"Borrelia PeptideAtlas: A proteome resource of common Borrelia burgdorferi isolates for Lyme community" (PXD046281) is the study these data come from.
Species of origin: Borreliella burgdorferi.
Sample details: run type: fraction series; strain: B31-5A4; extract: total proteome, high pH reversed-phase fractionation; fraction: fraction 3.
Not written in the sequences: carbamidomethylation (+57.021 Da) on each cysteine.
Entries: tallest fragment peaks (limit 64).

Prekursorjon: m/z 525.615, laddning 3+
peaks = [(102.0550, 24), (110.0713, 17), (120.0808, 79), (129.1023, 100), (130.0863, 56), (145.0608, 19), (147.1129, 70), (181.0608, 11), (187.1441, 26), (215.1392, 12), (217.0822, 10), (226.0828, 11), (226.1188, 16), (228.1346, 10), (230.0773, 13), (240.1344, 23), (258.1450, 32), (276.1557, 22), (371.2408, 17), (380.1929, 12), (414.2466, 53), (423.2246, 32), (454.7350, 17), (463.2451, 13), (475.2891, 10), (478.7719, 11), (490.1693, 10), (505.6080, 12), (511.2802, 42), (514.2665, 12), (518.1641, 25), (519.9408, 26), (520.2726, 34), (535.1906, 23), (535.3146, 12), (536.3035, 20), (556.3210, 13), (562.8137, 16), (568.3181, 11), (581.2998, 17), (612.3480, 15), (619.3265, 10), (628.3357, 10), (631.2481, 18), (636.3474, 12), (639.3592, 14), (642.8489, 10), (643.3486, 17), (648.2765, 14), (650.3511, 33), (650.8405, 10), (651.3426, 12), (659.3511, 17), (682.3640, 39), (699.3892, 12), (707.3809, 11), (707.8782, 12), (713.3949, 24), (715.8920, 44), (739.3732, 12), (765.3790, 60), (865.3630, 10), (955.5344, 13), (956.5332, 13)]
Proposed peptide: [+42.0106]-TLRPGNKDNLFEK selected as M+1
Chance of being right: 60%
Alternatives: [+42.0106]-TLRPGN[+0.9840]KDNLFEK (prob. 30%)
The extra dalton could be deamidation or an isotope peak.
Neutral mass: 1573.823 Da (M+1 peak)
Interpreted peaks (top candidate):
  102.0550 immonium E
  120.0808 immonium F
  129.1023 y1-H2O
  130.0863 y1-NH3
  147.1129 y1
  258.1450 y2-H2O
  276.1557 y2
  423.2246 y3
  536.3035 y4
  581.2998 y10++
  650.3511 y5
  650.8405 y11-NH3++
  651.3426 y11-NH3++ iso1
  659.3511 y11++
  707.3809 y12-NH3++
  707.8782 y12-NH3++ iso1
  715.8920 y12++
  765.3790 y6